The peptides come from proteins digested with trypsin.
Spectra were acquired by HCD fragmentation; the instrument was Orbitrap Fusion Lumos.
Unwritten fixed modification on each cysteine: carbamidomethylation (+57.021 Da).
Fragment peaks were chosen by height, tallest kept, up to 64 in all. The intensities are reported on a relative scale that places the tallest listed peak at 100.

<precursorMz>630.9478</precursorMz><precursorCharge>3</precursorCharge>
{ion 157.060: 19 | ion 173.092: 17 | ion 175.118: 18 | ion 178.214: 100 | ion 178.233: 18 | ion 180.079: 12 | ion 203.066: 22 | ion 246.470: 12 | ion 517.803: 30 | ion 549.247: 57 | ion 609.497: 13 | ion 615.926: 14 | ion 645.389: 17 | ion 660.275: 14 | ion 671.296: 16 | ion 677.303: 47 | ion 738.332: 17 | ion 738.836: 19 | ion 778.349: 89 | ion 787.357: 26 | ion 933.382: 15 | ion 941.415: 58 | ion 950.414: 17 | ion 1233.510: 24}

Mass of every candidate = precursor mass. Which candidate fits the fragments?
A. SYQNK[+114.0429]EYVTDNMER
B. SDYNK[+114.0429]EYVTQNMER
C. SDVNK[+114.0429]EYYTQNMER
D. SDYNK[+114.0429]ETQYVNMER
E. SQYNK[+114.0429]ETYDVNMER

The answer is C. Matched b and y ions per candidate: 2 for A, 5 for B, 10 for C, 3 for D and 2 for E.

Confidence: high
Assigned peaks:
* 175.118 = y1
* 203.066 = b2
* 549.247 = y4
* 660.275 = y5-NH3
* 677.303 = y5
* 738.332 = y10²⁺
* 738.836 = y10²⁺ 13C
* 778.349 = y6
* 787.357 = b6
* 941.415 = y7
* 950.414 = b7
* 1233.510 = y9